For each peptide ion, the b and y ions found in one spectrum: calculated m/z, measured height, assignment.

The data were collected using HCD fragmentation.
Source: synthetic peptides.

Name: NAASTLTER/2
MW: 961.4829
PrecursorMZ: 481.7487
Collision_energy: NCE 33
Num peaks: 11
175.119 18 y1
186.087 45 b2
257.124 16 b3
304.162 4 y2
344.156 1 b4
405.209 18 y3
518.293 21 y4
619.341 30 y5
706.373 90 y6
777.410 100 y7
848.447 10 y8

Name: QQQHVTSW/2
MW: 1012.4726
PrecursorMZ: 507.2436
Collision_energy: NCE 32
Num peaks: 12
205.097 100 y1
257.124 6 b2
261.625 2 b4²⁺
292.129 80 y2
311.159 3 b5²⁺
385.183 4 b3
393.177 6 y3
522.242 15 b4
621.310 11 b5
629.304 6 y5
722.358 7 b6
809.390 9 b7

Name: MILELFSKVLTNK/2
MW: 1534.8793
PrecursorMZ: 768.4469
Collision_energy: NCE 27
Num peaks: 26
147.113 10 y1
245.132 56 b2
261.156 20 y2
358.216 23 b3
362.203 24 y3
475.287 20 y4
487.258 46 b4
525.321 7 y9²⁺
574.356 14 y5
589.843 17 y10²⁺
600.343 21 b5
646.385 100 y11²⁺
702.451 10 y6
702.927 16 y12²⁺
747.411 12 b6
789.483 41 y7
834.443 4 b7
936.551 66 y8
962.538 5 b8
1049.635 42 y9
1061.606 14 b9
1174.690 14 b10
1178.678 28 y10
1275.738 6 b11
1291.762 31 y11
1389.781 2 b12

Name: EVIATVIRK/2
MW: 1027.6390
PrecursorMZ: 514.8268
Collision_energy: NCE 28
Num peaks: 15
147.113 2 y1
229.118 55 b2
303.214 5 y2
308.711 5 y5²⁺
342.202 16 b3
344.229 13 y6²⁺
400.771 53 y7²⁺
413.239 5 b4
416.298 14 y3
450.305 7 y8²⁺
514.287 4 b5
616.414 64 y5
687.451 100 y6
800.535 73 y7
882.541 3 b8

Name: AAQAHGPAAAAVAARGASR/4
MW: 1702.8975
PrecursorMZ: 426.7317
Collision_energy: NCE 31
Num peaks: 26
143.081 21 b2
175.119 11 y1
262.151 1 y2
271.140 4 b3
344.696 20 y7²⁺
352.677 3 b8²⁺
388.196 2 b9²⁺
390.210 8 y4
394.230 29 y8²⁺
429.749 48 y9²⁺
454.916 40 y15³⁺
459.233 2 b11²⁺
465.267 43 y10²⁺
478.596 6 y16³⁺
500.786 30 y11²⁺
521.282 3 y17³⁺
544.286 1 b13²⁺
544.961 13 y18³⁺
584.831 57 y13²⁺
613.342 100 y14²⁺
633.310 6 b7
681.871 20 y15²⁺
704.347 11 b8
717.390 7 y16²⁺
775.385 8 b9
846.422 3 b10

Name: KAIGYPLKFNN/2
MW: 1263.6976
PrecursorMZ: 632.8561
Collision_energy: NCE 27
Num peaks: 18
133.061 21 y1
200.139 21 b2
247.104 17 y2
313.223 33 b3
370.245 14 b4
394.172 14 y3
509.808 12 b9²⁺
522.267 19 y4
533.308 90 b5
566.829 26 b10²⁺
732.404 100 y6
743.445 26 b7
871.540 31 b8
895.467 14 y7
952.489 43 y8
1018.608 10 b9
1065.573 38 y9
1136.610 43 y10

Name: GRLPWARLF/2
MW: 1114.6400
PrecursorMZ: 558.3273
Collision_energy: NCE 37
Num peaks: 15
166.086 100 y1
214.130 23 b2
279.170 5 y2
327.214 9 b3
341.195 2 b6²⁺
395.224 15 y6²⁺
419.246 28 b7²⁺
435.271 6 y3
475.788 5 b8²⁺
506.309 7 y4
610.346 15 b5
681.383 14 b6
692.388 17 y5
789.441 62 y6
902.525 21 y7

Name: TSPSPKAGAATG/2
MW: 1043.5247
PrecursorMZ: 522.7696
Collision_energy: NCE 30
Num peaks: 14
177.087 22 y2
189.087 23 b2
248.124 2 y3
336.687 7 y8²⁺
428.730 100 y10²⁺
434.730 2 b10²⁺
447.220 1 y6
472.246 2 y11²⁺
575.315 1 y7
672.367 43 y8
759.400 10 y9
797.415 2 b9
856.452 29 y10
868.452 8 b10